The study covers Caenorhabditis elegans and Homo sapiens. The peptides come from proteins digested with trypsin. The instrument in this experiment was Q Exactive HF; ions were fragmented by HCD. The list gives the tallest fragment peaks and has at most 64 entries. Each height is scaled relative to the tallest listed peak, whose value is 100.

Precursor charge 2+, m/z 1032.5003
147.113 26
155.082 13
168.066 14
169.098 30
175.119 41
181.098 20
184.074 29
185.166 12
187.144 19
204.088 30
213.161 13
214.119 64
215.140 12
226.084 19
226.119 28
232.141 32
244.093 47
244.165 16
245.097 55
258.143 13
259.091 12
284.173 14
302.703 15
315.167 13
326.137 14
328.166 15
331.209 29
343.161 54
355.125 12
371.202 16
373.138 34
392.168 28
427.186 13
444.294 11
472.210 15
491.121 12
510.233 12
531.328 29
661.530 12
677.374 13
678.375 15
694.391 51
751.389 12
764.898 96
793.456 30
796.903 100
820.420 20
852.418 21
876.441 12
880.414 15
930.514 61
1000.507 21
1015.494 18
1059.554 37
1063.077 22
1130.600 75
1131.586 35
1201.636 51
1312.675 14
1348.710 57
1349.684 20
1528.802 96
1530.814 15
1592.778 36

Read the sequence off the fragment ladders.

From precursor m/z 1032.5003 and charge 2+, the neutral mass comes to 2062.986 Da.

Beginning at water plus a proton (19.018), read the y ions from the C-terminus:
y1 175.119: +156.101 = R
y2 232.141: +57.022 = G
y3 331.209: +99.068 = V
y4 444.294: +113.085 = L/I
y5 531.328: +87.034 = S
y6 694.391: +163.063 = Y
y7 793.456: +99.065 = V
y8 930.514: +137.058 = H
y9 1059.554: +129.040 = E
y10 1130.600: +71.046 = A
y11 1201.636: +71.036 = A
y12 1348.710: +147.074 = F
y14 1592.778: +244.068 = a gap that fits D + E (order open)
The last y ion falls 471.22 short of MH+, which corresponds to a gap, not read here

b ions in order from the N-terminus, measured from a proton (1.007):
b2 214.119: +213.112 = a gap that fits G + R, or N + V (order open)
b3 343.161: +129.042 = E
b4 472.210: +129.049 = E

Partial sequence: [213.112 Da]EE[244.068 Da]FAAEHVYSLVGR. Mass does not tell L from I, so L stands for either.

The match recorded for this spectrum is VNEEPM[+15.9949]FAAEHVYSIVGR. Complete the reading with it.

213.112 Da is VN, whose residues add up to 213.111.
244.068 Da is PM[+15.9949], whose residues add up to 244.088.
Whole peptide: calculated 2062.978 Da, measured 2062.986.

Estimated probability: 0.99
Ion assignments: 175.119 is y1, 232.141 is y2, 331.209 is y3, 444.294 is y4, 531.328 is y5, 694.391 is y6, 793.456 is y7, 930.514 is y8, 1059.554 is y9, 1130.600 is y10, 1201.636 is y11, 1348.710 is y12, 1592.778 is y14, 796.903 is y14²⁺, 214.119 is b2, 343.161 is b3, 472.210 is b4, 677.374 is y6-NH3, 1528.802 is y14-CH4SO, 764.898 is y14-CH4SO²⁺, 852.418 is y15-H2O²⁺, 326.137 is b3-NH3, 315.167 is a3, 185.166 is internal-IV-CO, 213.161 is internal-IV, 226.084 is internal-NE-H2O, 244.093 is internal-NE, 245.097 is internal-PM[+15.9949], 259.091 is internal-EE, 355.125 is internal-NEE-H2O, 373.138 is internal-NEE, 392.168 is internal-PM[+15.9949]F